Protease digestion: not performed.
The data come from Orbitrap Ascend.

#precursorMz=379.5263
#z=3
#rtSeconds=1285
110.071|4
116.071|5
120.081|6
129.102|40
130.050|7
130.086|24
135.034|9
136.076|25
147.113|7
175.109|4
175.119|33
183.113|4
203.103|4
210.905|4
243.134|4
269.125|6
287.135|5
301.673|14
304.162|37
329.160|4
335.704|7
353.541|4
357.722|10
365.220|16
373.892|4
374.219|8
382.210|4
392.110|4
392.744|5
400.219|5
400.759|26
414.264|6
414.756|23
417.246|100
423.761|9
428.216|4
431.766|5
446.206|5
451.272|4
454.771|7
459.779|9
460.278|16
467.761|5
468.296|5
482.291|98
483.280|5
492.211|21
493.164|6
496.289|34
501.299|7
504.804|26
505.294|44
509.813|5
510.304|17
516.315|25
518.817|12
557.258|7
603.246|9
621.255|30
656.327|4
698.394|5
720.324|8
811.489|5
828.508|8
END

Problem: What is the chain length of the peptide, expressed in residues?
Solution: It has 9 residues.

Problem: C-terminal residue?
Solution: Arginine, i.e. R.

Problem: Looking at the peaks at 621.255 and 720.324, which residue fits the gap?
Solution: The spacing of 99.069 matches valine (V), whose residue mass is 99.068.

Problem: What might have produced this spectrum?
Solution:
1. KTM[Oxidation]DEVIER - 99%

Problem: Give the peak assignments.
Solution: y3 = 417.246, y2 = 304.162, y1 = 175.119, b5 = 621.255, y4 = 516.315, b4 = 492.211, b5-H2O = 603.246, b6 = 720.324, b5-CH4SO = 557.258, int(TM[Oxidation]DE) = 493.164, y3-NH3 = 400.219, y2-NH3 = 287.135, b4-CH4SO = 428.216, int(M[Oxidation]DE) = 392.110, b6-CH4SO = 656.327

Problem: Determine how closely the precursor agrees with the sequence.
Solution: +2.4 ppm, based on a calculated m/z of 379.5254.

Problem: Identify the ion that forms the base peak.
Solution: The peak at m/z 417.246 is the ion y3, which here means the last 3 residues (IER), charge 1+.